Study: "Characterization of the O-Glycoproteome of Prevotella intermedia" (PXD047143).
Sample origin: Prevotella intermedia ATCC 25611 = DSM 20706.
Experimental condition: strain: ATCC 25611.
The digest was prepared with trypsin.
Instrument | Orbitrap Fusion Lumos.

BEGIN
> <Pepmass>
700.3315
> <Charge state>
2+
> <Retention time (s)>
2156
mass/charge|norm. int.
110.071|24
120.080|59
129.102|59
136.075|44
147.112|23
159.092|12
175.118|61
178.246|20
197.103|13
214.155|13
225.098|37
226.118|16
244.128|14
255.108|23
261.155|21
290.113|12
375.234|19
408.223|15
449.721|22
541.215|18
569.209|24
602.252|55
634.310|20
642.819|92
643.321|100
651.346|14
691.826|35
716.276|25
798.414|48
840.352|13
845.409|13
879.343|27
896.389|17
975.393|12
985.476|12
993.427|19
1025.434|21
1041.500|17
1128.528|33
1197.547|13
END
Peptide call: DRSGADFFETVR, probability 99%
Modifications: none
Chemical formula: C60H90N18O21
Error: -3.1 ppm
Matched intensity: 52%
Bonds covered: 8 of 11
Stretches of unproven order: G4-D6, T10-V11
Interpreted peaks: F immonium (120.080), y(1) (175.118), b(2)-NH3 (255.108), y(3) (375.234), b(6) (602.252), y(11)^2 (642.819), y(11)^2 iso1 (643.321), y(5) (651.346), parent-NH3^2 (691.826), y(6) (798.414), b(8) (896.389), b(9) (1025.434), y(9) (1041.500), y(10) (1128.528)